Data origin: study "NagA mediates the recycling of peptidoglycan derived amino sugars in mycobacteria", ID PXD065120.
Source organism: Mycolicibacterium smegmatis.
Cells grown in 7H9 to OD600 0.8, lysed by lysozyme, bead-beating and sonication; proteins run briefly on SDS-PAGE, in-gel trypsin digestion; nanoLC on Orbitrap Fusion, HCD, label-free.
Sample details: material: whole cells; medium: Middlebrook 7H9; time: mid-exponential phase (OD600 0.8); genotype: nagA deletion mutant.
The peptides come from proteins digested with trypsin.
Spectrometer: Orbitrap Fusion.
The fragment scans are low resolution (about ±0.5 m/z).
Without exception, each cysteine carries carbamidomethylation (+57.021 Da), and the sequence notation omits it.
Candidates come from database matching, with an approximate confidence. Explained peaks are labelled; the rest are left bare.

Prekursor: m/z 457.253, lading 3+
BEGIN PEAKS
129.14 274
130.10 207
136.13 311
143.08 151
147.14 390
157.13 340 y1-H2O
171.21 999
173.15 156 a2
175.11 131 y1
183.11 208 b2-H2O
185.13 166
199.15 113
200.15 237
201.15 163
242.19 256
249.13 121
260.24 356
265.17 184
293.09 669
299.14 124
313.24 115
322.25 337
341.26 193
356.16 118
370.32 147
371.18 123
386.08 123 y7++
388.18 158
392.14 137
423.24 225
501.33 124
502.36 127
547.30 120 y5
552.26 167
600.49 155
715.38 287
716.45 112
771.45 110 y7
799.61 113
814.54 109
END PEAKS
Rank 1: VTAVDISHTALSR [fairly confident]
Modifications: none; Molecular formula: C58H100N18O20; Matched intensity: 14%; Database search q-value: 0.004; Organism: Mycolicibacterium smegmatis; Neutral mass: 1368.737 Da